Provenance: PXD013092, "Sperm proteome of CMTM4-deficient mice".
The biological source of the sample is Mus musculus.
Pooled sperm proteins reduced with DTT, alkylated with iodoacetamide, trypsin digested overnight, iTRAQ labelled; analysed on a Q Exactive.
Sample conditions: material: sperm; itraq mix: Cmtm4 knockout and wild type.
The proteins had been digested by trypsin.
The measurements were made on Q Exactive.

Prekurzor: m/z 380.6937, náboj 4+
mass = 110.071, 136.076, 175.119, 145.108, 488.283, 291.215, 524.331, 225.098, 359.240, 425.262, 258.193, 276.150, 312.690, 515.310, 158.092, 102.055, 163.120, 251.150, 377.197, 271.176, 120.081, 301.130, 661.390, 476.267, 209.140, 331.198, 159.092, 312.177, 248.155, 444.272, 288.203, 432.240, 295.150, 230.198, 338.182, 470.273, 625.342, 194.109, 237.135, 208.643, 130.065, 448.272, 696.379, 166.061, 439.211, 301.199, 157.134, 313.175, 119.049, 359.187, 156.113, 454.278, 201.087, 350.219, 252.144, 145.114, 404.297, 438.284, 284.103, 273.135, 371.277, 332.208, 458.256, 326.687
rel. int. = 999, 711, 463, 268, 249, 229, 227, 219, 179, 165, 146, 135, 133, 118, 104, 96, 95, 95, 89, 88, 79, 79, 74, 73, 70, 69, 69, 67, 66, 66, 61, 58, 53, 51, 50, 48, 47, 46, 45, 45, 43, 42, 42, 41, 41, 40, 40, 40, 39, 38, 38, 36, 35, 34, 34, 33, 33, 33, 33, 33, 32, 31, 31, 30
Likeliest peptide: (itraq4)-MYEGAYHVLHR - high
Mods: an iTRAQ 4-plex tag on the N-terminus
Monoisotopic mass: 1518.7524 Da
Intensity explained: 56%
Bonds covered: 7 of 10
Source protein: Monoglyceride lipase (Mgll, O35678)
Residues: 263-273
Protein's organism: Mus musculus
Measured neutral mass: 1518.746 Da
Stretches of unproven order: E3-Y6
Explained peaks: 102.06: imm E; 110.07: imm H; 136.08: imm Y; 145.11: tag ion; 158.09: y1-NH3; 175.12: y1; 209.14: HV-CO internal; 237.14: HV internal; 248.16: a1; 251.15: LH internal; 273.14: YH-CO internal; 276.15: b1; 295.15: y2-NH3; 301.13: YH internal; 312.18: y2; 331.20: y5^2; 350.22: HVL internal; 425.26: y3; 439.21: b2; 524.33: y4; 661.39: y5